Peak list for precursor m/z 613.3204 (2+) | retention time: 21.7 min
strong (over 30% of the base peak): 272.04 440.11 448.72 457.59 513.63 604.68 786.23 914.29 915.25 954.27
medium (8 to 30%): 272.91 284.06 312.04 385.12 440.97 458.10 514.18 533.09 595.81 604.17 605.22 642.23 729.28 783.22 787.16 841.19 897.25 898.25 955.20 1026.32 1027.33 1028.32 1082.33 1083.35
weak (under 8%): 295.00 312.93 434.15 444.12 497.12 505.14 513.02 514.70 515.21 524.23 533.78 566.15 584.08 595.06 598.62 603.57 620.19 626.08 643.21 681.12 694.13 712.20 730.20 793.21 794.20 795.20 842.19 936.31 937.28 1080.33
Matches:
1) AAGASPAEKGGGPR	uncertain
Neutral mass: 1224.626 Da
Fragment assignments:
272.04 y2
312.04 y3-NH3
513.63 y11^2
604.17 precursor-H2O^2
783.22 b9
897.25 b11
936.31 b12-H2O
954.27 b12
1026.32 y11

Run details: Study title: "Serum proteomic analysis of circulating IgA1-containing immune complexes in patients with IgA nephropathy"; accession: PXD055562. Species sampled: Homo sapiens. Digestion: trypsin. Source instrument: LTQ Orbitrap Velos. Fragment tolerance: 0.5 m/z.